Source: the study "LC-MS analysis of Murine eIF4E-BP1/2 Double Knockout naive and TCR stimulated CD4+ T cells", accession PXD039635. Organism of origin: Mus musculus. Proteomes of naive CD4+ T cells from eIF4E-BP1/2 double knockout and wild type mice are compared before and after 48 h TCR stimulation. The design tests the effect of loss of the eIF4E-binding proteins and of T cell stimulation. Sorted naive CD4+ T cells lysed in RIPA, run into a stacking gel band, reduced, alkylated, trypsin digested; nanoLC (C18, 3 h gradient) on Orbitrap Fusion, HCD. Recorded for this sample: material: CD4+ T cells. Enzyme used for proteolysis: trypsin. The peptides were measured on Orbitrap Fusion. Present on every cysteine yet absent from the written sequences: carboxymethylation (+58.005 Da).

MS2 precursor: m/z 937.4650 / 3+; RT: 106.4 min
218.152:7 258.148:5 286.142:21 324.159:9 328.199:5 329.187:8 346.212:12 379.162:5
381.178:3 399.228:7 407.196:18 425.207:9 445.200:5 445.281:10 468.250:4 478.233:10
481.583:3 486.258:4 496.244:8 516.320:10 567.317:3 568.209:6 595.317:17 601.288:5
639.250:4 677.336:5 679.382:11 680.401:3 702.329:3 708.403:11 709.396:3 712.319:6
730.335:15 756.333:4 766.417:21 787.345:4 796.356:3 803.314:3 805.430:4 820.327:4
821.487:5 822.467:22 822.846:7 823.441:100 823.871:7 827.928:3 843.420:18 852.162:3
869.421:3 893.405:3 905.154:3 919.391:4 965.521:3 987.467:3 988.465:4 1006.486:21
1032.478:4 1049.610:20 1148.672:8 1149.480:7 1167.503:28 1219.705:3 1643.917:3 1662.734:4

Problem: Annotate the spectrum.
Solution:
* 218.152 = y2 +AK
* 346.212 = y3 +Q
* 445.281 = y4 +V
* 516.320 = y5 +A
* 679.382 = y6 +Y
* 766.417 = y7 +S
* 823.441 = y8 +G
* 1049.610 = y10 +LL
* 1148.672 = y11 +V
* 1219.705 = y12 +A
* 1643.917 = y16
* 822.467 = y16++
* 286.142 = b3 +DGI
* 399.228 = b4 +L
* 486.258 = b5 +S
* 601.288 = b6 +D
* 730.335 = b7 +E
* 843.420 = b8 +I
* 1006.486 = b9 +Y
* 1167.503 = b10 +C
* 1662.734 = b15
* 328.199 = y3-H2O
* 329.187 = y3-NH3
* 805.430 = y8-H2O
* 468.250 = b5-H2O
* 712.319 = b7-H2O
* 988.465 = b9-H2O
* 1149.480 = b10-H2O
* 258.148 = a3
* 324.159 = int(PPE)
* 379.162 = int(GSYA)
* 425.207 = int(PPET)
* 445.200 = int(LSDE)
* 496.244 = int(PPETA)
* 595.317 = int(PPETAV)

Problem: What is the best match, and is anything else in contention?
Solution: DGILSDEIYCPPETAVLLGSYAVQAK
Conf.: 0.99

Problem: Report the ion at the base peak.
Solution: What appears at m/z 823.441 is y8, namely the last 8 residues (GSYAVQAK), charge 1+.